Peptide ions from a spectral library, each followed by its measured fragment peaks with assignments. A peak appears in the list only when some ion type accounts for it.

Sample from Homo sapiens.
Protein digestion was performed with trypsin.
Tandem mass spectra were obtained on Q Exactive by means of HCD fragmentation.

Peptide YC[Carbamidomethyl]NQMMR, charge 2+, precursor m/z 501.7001
112.087 / 5 [imm R-NH3]; 133.043 / 11 [imm C(cam)]; 136.076 / 100 [imm Y]; 158.092 / 8 [y1-NH3]; 175.119 / 54 [y1]; 306.159 / 6 [y2]
437.199 / 6 [y3]; 565.260 / 5 [y4]; 662.277 / 5 [y5-NH3]; 679.303 / 21 [y5]; 839.332 / 10 [y6]
Reliability: 99%

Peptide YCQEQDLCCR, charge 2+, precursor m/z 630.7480
101.071 / 32 [imm Q]; 102.055 / 11 [imm E]; 112.087 / 4 [imm R-NH3]; 136.075 / 100 [imm Y]; 158.091 / 6 [y1-NH3]; 175.119 / 31 [y1]
232.075 / 8 [internal CQ]; 239.084 / 19 [a2]; 240.096 / 7 [internal QE-H2O]; 244.093 / 6 [internal QD]; 258.109 / 6 [internal QE]; 267.080 / 8 [b2]
381.138 / 15 [y3]; 395.142 / 7 [b3]; 488.701 / 11 [y8-H2O^2]; 494.219 / 26 [y4]; 609.249 / 16 [y5]; 737.306 / 21 [y6]
866.350 / 16 [y7]; 977.385 / 8 [y8-NH3]; 994.407 / 5 [y8]; 1097.411 / 11 [y9]
Reliability: 99%

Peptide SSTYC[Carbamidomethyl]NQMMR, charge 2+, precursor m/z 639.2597
101.071 / 38 [imm Q]; 112.087 / 12 [imm R-NH3]; 133.043 / 32 [imm C(cam)]; 136.076 / 93 [imm Y]; 147.076 / 55 [a2]; 157.061 / 20 [b2-H2O]
158.092 / 11 [y1-NH3]; 175.071 / 72 [b2]; 175.119 / 90 [y1]; 258.109 / 46 [b3-H2O]; 289.132 / 9 [y2-NH3]; 306.159 / 28 [y2]
403.136 / 14 [internal C[Carbamidomethyl]NQ]; 437.199 / 27 [y3]; 565.258 / 17 [y4]; 679.304 / 55 [y5]; 822.307 / 16 [y6-NH3]; 839.333 / 100 [y6]
1002.392 / 38 [y7]; 1103.440 / 16 [y8]
Reliability: 99%